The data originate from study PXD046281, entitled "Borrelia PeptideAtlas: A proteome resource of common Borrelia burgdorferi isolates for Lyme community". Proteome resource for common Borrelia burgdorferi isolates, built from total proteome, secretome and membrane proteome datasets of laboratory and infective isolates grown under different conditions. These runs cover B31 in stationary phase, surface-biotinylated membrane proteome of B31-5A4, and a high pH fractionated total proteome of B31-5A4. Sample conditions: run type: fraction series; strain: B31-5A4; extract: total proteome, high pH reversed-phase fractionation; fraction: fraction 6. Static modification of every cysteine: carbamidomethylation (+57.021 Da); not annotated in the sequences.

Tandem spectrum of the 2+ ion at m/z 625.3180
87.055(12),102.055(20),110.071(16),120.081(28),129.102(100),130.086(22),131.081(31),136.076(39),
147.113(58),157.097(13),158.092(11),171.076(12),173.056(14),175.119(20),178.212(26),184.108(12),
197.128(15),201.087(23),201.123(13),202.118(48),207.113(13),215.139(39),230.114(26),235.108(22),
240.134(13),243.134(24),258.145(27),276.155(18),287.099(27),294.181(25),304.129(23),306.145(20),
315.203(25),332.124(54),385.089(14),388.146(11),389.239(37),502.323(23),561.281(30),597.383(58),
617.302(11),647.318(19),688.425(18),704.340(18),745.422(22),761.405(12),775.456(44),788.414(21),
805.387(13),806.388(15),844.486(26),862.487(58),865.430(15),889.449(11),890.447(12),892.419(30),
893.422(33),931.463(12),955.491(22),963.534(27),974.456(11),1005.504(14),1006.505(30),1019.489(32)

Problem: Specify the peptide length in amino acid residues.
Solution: Residue count: 12.

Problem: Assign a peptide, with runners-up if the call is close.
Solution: N(+0.98)GNTSSSVILEK - 98%

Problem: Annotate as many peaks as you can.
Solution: 87.055 is imm. N; 102.055 is imm. E; 129.102 is y1-H2O; 130.086 is y1-NH3; 147.113 is y1; 173.056 is b2; 258.145 is y2-H2O; 276.155 is y2; 287.099 is b3; 388.146 is b4; 389.239 is y3; 502.323 is y4; 688.425 is y6; 775.456 is y7; 862.487 is y8; 963.534 is y9

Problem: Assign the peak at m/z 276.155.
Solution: The m/z 276.155 peak is y2, meaning the last 2 residues (EK), charge 1+.

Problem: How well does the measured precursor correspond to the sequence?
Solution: The deviation from the calculated m/z of 625.3172 is +1.3 ppm.

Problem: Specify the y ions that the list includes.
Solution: y1, y2, y3, y4, y6, y7, y8 and y9.